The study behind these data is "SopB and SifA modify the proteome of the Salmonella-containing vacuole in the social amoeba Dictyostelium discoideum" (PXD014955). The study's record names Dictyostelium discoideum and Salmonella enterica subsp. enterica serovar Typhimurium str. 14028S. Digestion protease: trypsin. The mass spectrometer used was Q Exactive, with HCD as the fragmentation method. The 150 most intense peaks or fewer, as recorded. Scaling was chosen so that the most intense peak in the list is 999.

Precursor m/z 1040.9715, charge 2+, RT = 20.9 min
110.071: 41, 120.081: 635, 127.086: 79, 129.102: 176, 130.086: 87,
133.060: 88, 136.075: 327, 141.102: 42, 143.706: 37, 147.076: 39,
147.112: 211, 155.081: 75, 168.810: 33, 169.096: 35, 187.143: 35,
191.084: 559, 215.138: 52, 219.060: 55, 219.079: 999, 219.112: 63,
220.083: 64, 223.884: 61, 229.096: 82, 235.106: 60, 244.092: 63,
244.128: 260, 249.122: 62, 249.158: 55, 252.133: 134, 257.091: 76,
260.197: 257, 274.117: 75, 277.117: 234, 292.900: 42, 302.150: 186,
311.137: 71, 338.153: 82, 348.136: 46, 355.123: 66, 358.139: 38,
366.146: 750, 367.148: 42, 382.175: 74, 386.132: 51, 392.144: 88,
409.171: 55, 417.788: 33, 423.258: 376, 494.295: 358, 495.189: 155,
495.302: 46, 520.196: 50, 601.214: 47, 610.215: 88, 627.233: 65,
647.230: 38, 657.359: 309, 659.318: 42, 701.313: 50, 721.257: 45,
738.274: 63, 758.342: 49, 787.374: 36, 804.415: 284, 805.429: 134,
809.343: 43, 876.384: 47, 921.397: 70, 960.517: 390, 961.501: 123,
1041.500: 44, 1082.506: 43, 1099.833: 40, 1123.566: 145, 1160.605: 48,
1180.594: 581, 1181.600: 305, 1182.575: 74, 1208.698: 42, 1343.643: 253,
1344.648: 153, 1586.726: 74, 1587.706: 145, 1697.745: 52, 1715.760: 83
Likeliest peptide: M(ox)AFEDQYGYGVFYAYIK
Certainty: 99%
Error: -0.2 ppm
Share of listed intensity explained: 67%
From protein: V-type proton ATPase subunit d (vatD-1, P54641)
Protein positions: 309-325
Species: Dictyostelium discoideum
Observed mass: 2079.928 Da
Identified fragments: 120.081 F immonium, 129.102 y1-H2O, 130.086 y1-NH3, 136.075 Y immonium, 147.112 y1, 155.081 b2-CH4SO, 191.084 a2, 219.079 b2, 219.112 AF internal, 220.083 b2 M+1, 235.106 YA internal, 244.092 DQ internal, 249.122 FE-CO internal, 260.197 y2, 277.117 FE internal, 302.150 b3-CH4SO, 311.137 FY internal, 338.153 a3, 348.136 b3-H2O, 366.146 b3, 367.148 b3 M+1, 382.175 FYA internal, 392.144 FED internal, 423.258 y3, 494.295 y4, 495.189 b4, 495.302 y4 M+1, 610.215 b5, 657.359 y5, 738.274 b6, 960.517 y8, 1180.594 y10, 1181.600 y10 M+1